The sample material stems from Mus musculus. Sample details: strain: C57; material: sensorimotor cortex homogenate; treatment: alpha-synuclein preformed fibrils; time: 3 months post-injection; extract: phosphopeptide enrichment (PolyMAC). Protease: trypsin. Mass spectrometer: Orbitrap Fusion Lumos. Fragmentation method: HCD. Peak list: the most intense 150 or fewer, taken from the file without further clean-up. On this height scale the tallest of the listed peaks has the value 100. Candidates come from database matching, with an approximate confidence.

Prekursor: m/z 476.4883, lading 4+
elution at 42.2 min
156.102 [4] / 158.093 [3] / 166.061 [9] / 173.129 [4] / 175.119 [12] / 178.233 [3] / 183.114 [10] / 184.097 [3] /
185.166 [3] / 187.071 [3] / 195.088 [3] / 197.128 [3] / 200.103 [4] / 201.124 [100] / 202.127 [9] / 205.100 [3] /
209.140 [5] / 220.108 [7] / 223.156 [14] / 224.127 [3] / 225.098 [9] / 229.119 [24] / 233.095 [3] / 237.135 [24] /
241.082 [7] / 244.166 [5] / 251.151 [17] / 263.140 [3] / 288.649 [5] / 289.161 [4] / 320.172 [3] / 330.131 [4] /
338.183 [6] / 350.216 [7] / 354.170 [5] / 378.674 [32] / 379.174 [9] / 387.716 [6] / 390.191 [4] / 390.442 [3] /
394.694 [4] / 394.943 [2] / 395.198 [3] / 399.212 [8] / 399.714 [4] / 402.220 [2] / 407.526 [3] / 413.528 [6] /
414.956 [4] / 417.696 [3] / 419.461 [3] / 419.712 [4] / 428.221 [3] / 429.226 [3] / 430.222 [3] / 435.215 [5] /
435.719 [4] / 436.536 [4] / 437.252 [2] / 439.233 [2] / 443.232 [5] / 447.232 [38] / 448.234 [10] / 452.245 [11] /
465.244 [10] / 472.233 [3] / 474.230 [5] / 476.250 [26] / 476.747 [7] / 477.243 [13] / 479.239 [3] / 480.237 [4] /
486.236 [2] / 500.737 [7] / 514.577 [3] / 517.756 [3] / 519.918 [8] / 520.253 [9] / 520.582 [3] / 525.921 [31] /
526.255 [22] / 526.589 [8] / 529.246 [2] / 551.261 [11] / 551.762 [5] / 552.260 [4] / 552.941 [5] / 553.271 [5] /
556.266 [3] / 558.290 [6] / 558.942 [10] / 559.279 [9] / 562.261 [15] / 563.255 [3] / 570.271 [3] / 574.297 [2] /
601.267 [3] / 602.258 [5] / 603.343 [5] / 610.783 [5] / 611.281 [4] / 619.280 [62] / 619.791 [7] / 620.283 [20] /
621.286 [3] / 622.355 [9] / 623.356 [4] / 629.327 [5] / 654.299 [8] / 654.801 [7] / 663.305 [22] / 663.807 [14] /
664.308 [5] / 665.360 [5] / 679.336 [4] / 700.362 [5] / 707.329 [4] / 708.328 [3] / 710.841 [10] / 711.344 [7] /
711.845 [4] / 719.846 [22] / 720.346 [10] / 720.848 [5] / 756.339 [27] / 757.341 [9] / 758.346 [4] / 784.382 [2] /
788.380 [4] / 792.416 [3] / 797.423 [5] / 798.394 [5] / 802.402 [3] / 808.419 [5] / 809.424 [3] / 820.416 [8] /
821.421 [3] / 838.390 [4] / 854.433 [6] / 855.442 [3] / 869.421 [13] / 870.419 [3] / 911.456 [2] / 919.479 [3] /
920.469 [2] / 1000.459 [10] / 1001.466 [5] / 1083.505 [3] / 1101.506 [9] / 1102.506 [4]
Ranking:
  DLVHLSHTMLHGDGTNR	high, 99%
Modifications: none
Mass error: +3.9 ppm
Matched intensity: 72%
Backbone bonds with an ion: 14 of 16
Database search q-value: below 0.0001
Measured neutral mass: 1901.924 Da
Order taken from the database: D1-L2, G14-T15
Annotated peaks: a2+ (201.124) | y6+ (619.280) | y4+ (447.232) | y7++ (378.674) | y14+++ (525.921) | y7+ (756.339) | b2+ (229.119) | VH internal (237.135) | y13++ (719.846) | y14+++ isotope (526.255) | y12++ (663.305) | y6+ isotope (620.283) | HL internal (251.151) | y5+ (562.261) | HL-CO internal (223.156) | y12++ isotope (663.807) | y8+ (869.421) | y1+ (175.119) | b8++ (452.245) | y10++ (551.261) | y4+ isotope (448.234) | y15+++ (558.942) | y13-H2O++ (710.841) | y13++ isotope (720.346) | b4+ (465.244) | y9+ (1000.459) | y15+++ isotope (559.279) | y10+ (1101.506) | a2+ isotope (202.127) | y7+ isotope (757.341) | y7++ isotope (379.174) | SH internal (225.098) | y14+++ 2nd isotope (526.589) | y12-H2O++ (654.299) | y11++ (619.791) | LVH internal (350.216) | y13-H2O++ isotope (711.344) | y9++ (500.737) | y12-H2O++ isotope (654.801) | HLS internal (338.183) | y11+++ (413.528) | y10++ isotope (551.762) | y8++ (435.215) | b8-H2O++ (443.232) | y13++ 2nd isotope (720.848) | b6+ (665.360) | y11-H2O++ (610.783) | VH-CO internal (209.140) | y9+ isotope (1001.466) | y12++ 2nd isotope (664.308) | y6-NH3+ (602.258) | y14++ (788.380) | y10++ 2nd isotope (552.260) | y8++ isotope (435.719) | y14++++ (394.694) | y13+++ (480.237) | y7+ 2nd isotope (758.346) | y2+ (289.161) | y15++++ isotope (419.712) | y11-H2O++ isotope (611.281) | y13-H2O++ 2nd isotope (711.845) | y10+ isotope (1102.506) | TM internal (233.095) | HG internal (195.088) | y6+ 2nd isotope (621.286) | HLS-H2O internal (320.172) | y6-H2O+ (601.267) | y8+ isotope (870.419) | y15++++ (419.461) | y10-H2O+ (1083.505) | TM-CO internal (205.100) | y1-NH3+ (158.093) | precursor-NH3++++ (472.233) | y14++++ 2nd isotope (395.198) | b9++ (517.756) | LSHT internal (439.233) | y14++++ isotope (394.943) | a4+ (437.252) | b13+++ (486.236) | b10++ (574.297)